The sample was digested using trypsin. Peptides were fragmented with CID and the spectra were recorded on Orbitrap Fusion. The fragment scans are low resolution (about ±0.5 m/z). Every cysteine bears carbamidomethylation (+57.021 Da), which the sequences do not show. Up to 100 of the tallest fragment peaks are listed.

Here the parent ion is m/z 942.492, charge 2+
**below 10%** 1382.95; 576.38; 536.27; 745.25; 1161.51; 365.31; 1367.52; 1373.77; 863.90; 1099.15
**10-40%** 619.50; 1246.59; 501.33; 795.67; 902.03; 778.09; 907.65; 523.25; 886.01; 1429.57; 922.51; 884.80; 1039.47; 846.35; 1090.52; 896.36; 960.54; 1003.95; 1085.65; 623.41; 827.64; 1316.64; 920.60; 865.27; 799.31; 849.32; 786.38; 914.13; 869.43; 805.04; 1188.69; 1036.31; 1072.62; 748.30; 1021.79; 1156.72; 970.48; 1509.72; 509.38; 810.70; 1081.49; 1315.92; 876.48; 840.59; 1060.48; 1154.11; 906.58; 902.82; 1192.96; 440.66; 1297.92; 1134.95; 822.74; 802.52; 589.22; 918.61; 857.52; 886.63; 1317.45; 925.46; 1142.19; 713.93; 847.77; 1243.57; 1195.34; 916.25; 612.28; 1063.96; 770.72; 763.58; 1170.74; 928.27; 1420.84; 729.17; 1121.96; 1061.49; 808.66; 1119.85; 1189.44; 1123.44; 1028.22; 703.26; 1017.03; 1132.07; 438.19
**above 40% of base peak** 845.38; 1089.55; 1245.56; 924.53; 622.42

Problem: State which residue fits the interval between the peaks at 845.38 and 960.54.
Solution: The gap amounts to 115.16; the matching residue is aspartate (D) at residue mass 115.03.

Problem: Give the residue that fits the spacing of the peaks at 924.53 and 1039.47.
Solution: The gap amounts to 114.94; the matching residue is aspartate (D) at residue mass 115.03.

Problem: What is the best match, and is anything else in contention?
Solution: LAGNVLAGVEDPEPFAER [confident]

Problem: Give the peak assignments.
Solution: 845.38 -> y7 | 1089.55 -> y9 | 1245.56 -> y11 | 924.53 -> b10 | 622.42 -> b7-NH3 | 619.50 -> y5 | 1246.59 -> y11 iso1 | 795.67 -> b9 | 1429.57 -> y13 | 1039.47 -> b11 | 846.35 -> y7 iso1 | 1090.52 -> y9 iso1 | 960.54 -> y8 | 623.41 -> b7-NH3 iso1 | 1316.64 -> y12 | 1188.69 -> y10 | 748.30 -> y6 | 1509.72 -> b15 | 906.58 -> b10-H2O | 1317.45 -> y12 iso1 | 925.46 -> b10 iso1 | 438.19 -> b5-NH3

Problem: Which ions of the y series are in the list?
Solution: y5, y6, y7, y8, y9, y10, y11, y12 and y13.

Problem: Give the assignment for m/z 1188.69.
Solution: mz=1188.69; ion=y10; description=the last 10 residues (VEDPEPFAER), charge 1+

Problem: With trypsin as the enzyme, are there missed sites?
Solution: No.